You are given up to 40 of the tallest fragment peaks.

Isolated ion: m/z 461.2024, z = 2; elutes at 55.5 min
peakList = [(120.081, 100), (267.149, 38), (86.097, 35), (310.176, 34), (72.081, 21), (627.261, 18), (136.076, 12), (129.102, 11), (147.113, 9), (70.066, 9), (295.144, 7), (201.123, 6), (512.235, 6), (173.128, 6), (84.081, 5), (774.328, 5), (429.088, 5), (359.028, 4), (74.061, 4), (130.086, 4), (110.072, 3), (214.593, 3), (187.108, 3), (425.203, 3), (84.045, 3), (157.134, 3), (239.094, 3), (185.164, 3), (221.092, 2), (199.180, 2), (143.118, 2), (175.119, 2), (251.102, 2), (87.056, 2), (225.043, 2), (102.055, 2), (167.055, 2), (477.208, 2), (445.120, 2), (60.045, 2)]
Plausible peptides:
- FFDSDYK (0.99)
Modifications: none | Elemental formula: C44H56N8O14 | Monoisotopic mass: 920.3916 Da | Mass error: -1.5 ppm | Explained intensity: 66% | Stretches of unproven order: none
Annotation: 147.113: y(1); 310.176: y(2); 425.203: y(3); 512.235: y(4); 627.261: y(5); 774.328: y(6); 295.144: b(2); 129.102: y(1)-18; 130.086: y(1)-17; 267.149: a(2); 60.045: Imm-S; 84.081: Imm-K-17; 120.081: Imm-F; 136.076: Imm-Y

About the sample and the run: The specimen is from Cryptococcus neoformans VNI. The study asks how combined iron and copper exposure changes the cytoplasmic proteome of two clinical isolates of Cryptococcus neoformans var. grubii VNI with high and low pathogenicity. Each isolate was grown in minimal medium with or without 50 µM iron plus 500 µM copper, in four biological replicates, and the conditions were compared by label-free quantitative proteomics. The sample: strain: clinical isolate 2807 (VNI); material: cytoplasmic protein extract of yeast cells; medium: minimal medium. Peptides were generated by digestion with trypsin. Mass spectrometer used: Q Exactive HF.